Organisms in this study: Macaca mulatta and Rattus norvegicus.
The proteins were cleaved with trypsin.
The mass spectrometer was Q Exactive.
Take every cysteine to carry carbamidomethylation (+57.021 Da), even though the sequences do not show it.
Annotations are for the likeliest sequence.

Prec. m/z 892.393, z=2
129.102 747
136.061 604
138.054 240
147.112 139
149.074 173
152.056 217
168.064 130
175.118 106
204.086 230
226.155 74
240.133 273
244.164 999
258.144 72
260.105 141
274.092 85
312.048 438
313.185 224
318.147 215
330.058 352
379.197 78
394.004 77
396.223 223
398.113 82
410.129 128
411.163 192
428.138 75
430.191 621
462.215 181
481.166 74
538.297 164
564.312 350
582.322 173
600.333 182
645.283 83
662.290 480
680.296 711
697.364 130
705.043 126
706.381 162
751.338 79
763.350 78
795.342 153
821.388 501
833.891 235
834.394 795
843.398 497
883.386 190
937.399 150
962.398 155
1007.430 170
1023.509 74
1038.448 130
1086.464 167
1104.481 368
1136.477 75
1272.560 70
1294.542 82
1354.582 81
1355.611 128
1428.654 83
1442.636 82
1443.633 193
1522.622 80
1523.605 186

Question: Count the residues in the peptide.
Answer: Number of residues: 18.

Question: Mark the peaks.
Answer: 129.102 (y1-18) | 147.112 (y1) | 226.155 (y2-18) | 240.133 (b2-18) | 244.164 (y2) | 258.144 (b2) | 313.185 (y3-98) | 411.163 (y3) | 430.191 (b4) | 582.322 (y6-98) | 645.283 (b7) | 662.290 (y6-18) | 680.296 (y6) | 751.338 (y7) | 843.398 (parent-98^2+) | 883.386 (parent-18^2+) | 937.399 (y9) | 962.398 (b10) | 1038.448 (y10) | 1086.464 (b12-18) | 1104.481 (b12) | 1272.560 (b14) | 1354.582 (y14) | 1355.611 (b15-18) | 1428.654 (y16-98) | 1442.636 (b16-98)

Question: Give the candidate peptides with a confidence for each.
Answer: KEGDGSATTDAAPATS(+79.97)PK
Posterior probability: 0.99